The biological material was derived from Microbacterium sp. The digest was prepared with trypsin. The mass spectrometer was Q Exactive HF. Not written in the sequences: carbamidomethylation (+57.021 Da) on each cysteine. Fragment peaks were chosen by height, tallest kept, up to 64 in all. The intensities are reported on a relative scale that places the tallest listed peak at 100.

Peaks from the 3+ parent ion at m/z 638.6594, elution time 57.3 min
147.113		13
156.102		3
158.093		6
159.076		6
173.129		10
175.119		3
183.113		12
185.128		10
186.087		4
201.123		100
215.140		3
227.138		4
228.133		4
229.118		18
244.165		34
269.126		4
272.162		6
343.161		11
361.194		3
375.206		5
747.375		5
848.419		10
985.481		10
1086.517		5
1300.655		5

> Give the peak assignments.
147.11 y1 +K, 244.17 y2 +P, 375.21 y3 +M, 747.38 y7, 848.42 y8 +T, 985.48 y9 +H, 1086.52 y10 +T, 1300.66 y12 +TL, 229.12 b2 +DL, 343.16 b3 +N, 227.14 y2-NH3, 201.12 a2, 158.09 NA-CO internal, 159.08 TG internal, 186.09 NA internal, 215.14 TL internal, 228.13 LN internal, 272.16 ATV internal

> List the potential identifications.
DLNATVTLTHTGTVDMPK
Certainty: 99%
Other contenders: none close

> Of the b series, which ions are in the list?
b2 and b3.

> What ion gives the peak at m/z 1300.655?
The signal at m/z 1300.655 corresponds to y12, namely the last 12 residues (TLTHTGTVDMPK), charge 1+.

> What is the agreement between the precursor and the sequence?
Taking 638.6594 as the calculated m/z, the error equals 0.0 ppm.

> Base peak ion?
m/z 201.123 = a2; the first 2 residues (DL), charge 1+, minus CO.